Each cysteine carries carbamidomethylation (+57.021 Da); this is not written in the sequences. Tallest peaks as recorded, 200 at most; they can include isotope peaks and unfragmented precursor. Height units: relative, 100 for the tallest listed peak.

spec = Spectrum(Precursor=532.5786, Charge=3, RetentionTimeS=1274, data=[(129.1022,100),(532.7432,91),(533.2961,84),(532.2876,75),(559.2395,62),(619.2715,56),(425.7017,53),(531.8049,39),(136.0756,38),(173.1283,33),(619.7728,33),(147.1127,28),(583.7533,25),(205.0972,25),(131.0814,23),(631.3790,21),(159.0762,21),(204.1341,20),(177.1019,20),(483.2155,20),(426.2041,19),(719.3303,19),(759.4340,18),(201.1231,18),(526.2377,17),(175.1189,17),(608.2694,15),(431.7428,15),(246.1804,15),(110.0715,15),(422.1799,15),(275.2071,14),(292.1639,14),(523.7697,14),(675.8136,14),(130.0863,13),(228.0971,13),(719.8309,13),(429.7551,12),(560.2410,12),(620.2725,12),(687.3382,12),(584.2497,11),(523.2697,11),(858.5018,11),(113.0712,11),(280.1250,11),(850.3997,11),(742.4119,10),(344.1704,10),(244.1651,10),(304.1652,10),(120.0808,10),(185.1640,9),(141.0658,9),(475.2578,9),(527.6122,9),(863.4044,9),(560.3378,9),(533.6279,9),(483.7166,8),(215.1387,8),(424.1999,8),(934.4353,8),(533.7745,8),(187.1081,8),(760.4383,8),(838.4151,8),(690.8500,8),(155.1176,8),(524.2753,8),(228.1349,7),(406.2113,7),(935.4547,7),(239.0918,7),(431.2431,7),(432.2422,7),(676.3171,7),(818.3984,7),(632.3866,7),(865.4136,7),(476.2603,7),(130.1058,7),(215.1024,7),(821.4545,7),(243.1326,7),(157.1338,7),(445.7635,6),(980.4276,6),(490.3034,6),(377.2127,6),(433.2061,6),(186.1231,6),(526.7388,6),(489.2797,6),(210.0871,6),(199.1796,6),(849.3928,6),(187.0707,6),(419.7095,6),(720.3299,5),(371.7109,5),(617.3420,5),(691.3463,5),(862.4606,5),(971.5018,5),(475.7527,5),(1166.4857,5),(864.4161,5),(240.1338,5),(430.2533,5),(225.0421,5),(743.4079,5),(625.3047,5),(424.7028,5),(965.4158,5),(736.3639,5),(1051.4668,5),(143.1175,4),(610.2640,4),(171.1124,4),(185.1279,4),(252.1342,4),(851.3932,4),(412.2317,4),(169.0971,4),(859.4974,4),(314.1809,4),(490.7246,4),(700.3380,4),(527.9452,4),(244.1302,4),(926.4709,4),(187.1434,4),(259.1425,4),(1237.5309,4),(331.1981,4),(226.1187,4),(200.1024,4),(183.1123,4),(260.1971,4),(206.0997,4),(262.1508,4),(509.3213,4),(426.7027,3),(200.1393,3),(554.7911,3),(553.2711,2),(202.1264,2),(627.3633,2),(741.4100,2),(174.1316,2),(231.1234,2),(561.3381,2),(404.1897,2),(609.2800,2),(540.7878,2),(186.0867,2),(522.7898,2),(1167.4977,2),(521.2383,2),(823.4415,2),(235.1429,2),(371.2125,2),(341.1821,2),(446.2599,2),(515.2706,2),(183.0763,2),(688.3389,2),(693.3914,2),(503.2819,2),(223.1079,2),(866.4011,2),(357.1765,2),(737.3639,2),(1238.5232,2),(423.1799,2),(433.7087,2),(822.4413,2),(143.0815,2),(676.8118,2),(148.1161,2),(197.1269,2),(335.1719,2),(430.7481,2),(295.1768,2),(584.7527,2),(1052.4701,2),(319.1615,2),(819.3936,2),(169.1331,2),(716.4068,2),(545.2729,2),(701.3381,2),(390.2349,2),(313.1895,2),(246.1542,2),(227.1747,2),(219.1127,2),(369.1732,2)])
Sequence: GTSLADADEKSDAMGK
How sure: confident, 99%
Modifications: none; Molecular formula: C63H106N18O28S; Monoisotopic mass: 1594.7145 Da; Precursor mass error: -0.3 ppm; Bond coverage: 14 of 15; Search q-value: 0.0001
Peak labels: 147.1127: y(1), 204.1341: y(2), 335.1719: y(3), 406.2113: y(4), 521.2383: y(5), 608.2694: y(6), 736.3639: y(7), 865.4136: y(8), 433.2061: y(8)++, 980.4276: y(9), 490.7246: y(9)++, 1051.4668: y(10), 526.2377: y(10)++, 583.7533: y(11)++, 1237.5309: y(12), 619.2715: y(12)++, 675.8136: y(13)++, 719.3303: y(14)++, 159.0762: b(2), 129.1022: y(1)-H2O, 130.0863: y(1)-NH3, 186.1231: y(2)-H2O, 187.1081: y(2)-NH3, 424.1999: y(8)-H2O++, 610.2640: y(12)-H2O++, 141.0658: b(2)-H2O, 228.0971: b(3)-H2O, 341.1821: b(4)-H2O, 131.0814: a(2), 130.1058: y(1)-H2O isotope, 148.1161: y(1) isotope, 424.7028: y(8)-H2O++ isotope, 433.7087: y(8)++ isotope, 526.7388: y(10)++ isotope, 584.2497: y(11)++ isotope, 584.7527: y(11)++ 2nd isotope, 619.7728: y(12)++ isotope, 620.2725: y(12)++ 2nd isotope, 676.3171: y(13)++ isotope, 719.8309: y(14)++ isotope, 720.3299: y(14)++ 2nd isotope, 737.3639: y(7) isotope, 1052.4701: y(10) isotope

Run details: For digestion, trypsin was used.